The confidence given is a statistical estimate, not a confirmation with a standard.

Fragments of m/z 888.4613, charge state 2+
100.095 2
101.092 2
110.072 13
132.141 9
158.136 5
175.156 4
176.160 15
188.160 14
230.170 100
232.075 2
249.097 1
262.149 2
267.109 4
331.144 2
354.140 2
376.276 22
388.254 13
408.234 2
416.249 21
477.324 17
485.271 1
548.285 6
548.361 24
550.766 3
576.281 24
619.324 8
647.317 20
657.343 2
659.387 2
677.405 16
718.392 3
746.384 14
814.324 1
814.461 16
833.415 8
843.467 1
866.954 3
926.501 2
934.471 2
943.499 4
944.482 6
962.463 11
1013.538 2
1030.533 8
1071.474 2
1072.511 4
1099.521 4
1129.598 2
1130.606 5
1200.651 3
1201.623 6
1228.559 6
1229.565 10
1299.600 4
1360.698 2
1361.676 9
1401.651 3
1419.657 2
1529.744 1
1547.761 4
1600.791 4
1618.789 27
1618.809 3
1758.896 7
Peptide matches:
#1 (tmt)-WC(cam)AVSEHEATK(tmt) | 99%
Formula: C72[13C]8H124N18[15N]2O23S; Precursor error: +0.1 ppm; Share of listed intensity explained: 70%; Cleavages seen: 10 of 10; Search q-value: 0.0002; Protein match: Serotransferrin (TF, P02787); Taxon: Homo sapiens; Observed mass: 1774.908 Da
Assignments: 110.07 immonium H, 230.17 intact tag, 232.08 internal-C(cam)A, 249.10 internal-EH-H2O, 267.11 internal-EH, 331.14 internal-C(cam)AV, 354.14 internal-SEH, 376.28 y1, 388.25 a1, 416.25 b1, 477.32 y2, 548.29 a2, 548.36 y3, 576.28 b2, 619.32 a3, 647.32 b3, 659.39 y4-H2O, 677.41 y4, 718.39 a4, 746.38 b4, 814.46 y5, 833.42 b5, 934.47 a6, 943.50 y6, 962.46 b6, 1030.53 y7, 1099.52 b7, 1129.60 y8, 1200.65 y9, 1228.56 b8, 1299.60 b9

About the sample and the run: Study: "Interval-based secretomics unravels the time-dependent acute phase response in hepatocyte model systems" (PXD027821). The sample was obtained from Homo sapiens. Digested with trypsin. Instrument for these spectra: Q Exactive.